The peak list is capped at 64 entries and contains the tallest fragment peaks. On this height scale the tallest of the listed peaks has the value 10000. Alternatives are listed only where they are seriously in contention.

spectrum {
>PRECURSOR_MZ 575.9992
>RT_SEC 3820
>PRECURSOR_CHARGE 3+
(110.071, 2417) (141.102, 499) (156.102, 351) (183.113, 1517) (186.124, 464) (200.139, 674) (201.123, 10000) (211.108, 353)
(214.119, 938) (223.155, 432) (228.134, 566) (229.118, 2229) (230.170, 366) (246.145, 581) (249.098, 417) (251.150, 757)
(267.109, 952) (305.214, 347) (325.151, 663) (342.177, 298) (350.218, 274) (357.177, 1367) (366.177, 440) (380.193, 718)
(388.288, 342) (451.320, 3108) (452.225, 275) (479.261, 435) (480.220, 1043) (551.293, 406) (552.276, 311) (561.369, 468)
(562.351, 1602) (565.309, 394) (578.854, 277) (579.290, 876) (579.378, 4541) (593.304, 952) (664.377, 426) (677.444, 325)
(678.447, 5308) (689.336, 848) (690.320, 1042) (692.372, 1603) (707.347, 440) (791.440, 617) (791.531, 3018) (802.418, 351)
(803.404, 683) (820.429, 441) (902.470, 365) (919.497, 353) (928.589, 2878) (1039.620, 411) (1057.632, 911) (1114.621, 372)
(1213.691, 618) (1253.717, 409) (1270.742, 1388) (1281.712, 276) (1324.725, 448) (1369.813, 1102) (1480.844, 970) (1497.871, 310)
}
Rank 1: DLQVNVEHLVQK[TMTpro]
How sure: high
Mods: a TMTpro tag on K12 | Calculated monoisotopic mass: 1724.9746 Da | Mass error: +0.7 ppm | Intensity explained: 77% | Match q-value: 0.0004 | Species: Rattus norvegicus | Residues whose order the peaks leave open: D1-L2
Marked peaks: 451.32 -> y1, 579.38 -> y2, 678.45 -> y3, 791.53 -> y4, 928.59 -> y5, 1057.63 -> y6, 578.85 -> y7²⁺, 1270.74 -> y8, 1369.81 -> y9, 1497.87 -> y10, 229.12 -> b2, 357.18 -> b3, 561.37 -> y2-H2O, 562.35 -> y2-NH3, 1039.62 -> y6-H2O, 1253.72 -> y8-NH3, 1480.84 -> y10-NH3, 211.11 -> b2-H2O, 552.28 -> b5-H2O, 565.31 -> b10-H2O²⁺, 201.12 -> a2, 186.12 -> internal-VN-CO, 200.14 -> internal-QV-CO, 214.12 -> internal-VN, 223.16 -> internal-HL-CO, 228.13 -> internal-QV, 249.10 -> internal-EH-H2O, 251.15 -> internal-HL, 267.11 -> internal-EH, 342.18 -> internal-QVN, 350.22 -> internal-HLV, 366.18 -> internal-VEH, 380.19 -> internal-EHL, 479.26 -> internal-VEHL, 480.22 -> internal-NVEH, 110.07 -> imm(H), 305.21 -> cleaved tag

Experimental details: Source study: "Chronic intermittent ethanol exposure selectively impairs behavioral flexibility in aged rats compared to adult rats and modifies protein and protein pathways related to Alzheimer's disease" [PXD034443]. Organism: Rattus norvegicus. The sample: material: hippocampus; time: young adult (8 weeks old at start); tmt mix: ethanol gavage and water gavage rats; fraction: 20. Peptides were produced with trypsin as the protease. Acquisition instrument: Q Exactive HF.